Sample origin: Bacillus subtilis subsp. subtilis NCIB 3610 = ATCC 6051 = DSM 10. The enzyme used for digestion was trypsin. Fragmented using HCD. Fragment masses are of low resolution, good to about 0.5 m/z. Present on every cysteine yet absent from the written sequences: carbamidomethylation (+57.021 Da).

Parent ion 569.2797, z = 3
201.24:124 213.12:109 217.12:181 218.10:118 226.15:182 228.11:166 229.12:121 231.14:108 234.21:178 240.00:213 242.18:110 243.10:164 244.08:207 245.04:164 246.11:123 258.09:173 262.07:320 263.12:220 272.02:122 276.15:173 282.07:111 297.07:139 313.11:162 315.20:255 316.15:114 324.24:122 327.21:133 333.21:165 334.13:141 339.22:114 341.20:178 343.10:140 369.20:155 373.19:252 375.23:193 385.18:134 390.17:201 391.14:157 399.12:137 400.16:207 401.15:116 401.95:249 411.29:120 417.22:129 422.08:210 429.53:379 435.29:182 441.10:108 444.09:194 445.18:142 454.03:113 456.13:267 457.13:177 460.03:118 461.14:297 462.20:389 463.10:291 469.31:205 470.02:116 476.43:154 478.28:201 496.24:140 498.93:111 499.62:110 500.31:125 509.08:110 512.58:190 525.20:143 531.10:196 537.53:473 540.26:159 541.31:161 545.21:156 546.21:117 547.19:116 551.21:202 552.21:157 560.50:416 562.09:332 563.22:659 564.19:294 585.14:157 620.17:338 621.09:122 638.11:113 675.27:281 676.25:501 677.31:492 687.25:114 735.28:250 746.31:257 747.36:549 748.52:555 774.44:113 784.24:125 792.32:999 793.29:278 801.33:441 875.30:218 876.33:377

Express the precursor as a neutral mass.
Subtract 1.00728 from the m/z and multiply the result by 3: 1704.817 Da.

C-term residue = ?
K (lysine).

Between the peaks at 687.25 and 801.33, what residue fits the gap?
Between the peaks lies a gap of 114.08, matching asparagine (N), for which the residue mass is 114.04.

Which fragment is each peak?
y2-H2O+ 258.09 | y2+ 276.15 | y3+ 375.23 | y4+ 462.20 | b6-H2O+ 540.26 | y5-H2O+ 545.21 | y5+ 563.22 | y5+ 13C 564.19 | y6+ 620.17 | y6+ 13C 621.09 | b7+ 687.25 | y7+ 735.28 | y8+ 792.32 | y8+ 13C 793.29 | b8+ 801.33

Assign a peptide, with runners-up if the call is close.
GKTDGVENIGDGTSVEK, 99%

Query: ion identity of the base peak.
Peak at m/z 792.32, assigned y8+: the last 8 residues (GDGTSVEK), charge 1+.

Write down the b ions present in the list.
b7 and b8.

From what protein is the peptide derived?
Ferrichrome-binding periplasmic protein (fhuD, A0AAP1E650), residues 94 to 110 (not unique: other genes encoding it, 2).